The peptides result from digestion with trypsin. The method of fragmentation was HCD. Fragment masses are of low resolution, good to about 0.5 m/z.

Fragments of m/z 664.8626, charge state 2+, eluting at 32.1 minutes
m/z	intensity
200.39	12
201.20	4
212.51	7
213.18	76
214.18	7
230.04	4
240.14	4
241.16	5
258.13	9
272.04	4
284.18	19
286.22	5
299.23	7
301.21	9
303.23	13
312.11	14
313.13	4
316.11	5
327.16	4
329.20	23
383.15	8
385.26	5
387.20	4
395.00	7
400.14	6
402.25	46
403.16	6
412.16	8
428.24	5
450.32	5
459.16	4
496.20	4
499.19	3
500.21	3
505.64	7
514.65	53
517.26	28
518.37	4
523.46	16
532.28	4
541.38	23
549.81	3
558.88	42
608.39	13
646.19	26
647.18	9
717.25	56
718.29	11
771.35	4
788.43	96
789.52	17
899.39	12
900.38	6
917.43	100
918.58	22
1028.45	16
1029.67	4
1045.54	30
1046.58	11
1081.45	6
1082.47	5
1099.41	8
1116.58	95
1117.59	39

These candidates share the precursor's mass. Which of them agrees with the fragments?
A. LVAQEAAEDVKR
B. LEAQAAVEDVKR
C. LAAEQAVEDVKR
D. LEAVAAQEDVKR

Candidate A. The b and y ion matches total 18 for A, 5 for B, 6 for C and 6 for D.

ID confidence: confident
Explained peaks: b2 = 213.18, b3 = 284.18, y2-NH3 = 286.22, y2 = 303.23, y3-NH3 = 385.26, y3 = 402.25, y3 iso1 = 403.16, b4 = 412.16, y4 = 517.26, y4 iso1 = 518.37, y9 2+ = 523.46, b5 = 541.38, y10 2+ = 558.88, y11 2+ = 608.39, y6 = 717.25, y6 iso1 = 718.29, y7-NH3 = 771.35, y7 = 788.43, y7 iso1 = 789.52, a9 or y8-H2O = 899.39, y8 = 917.43, y8 iso1 = 918.58, y9-NH3 = 1028.45, y9 = 1045.54, y9 iso1 = 1046.58, y10 = 1116.58, y10 iso1 = 1117.59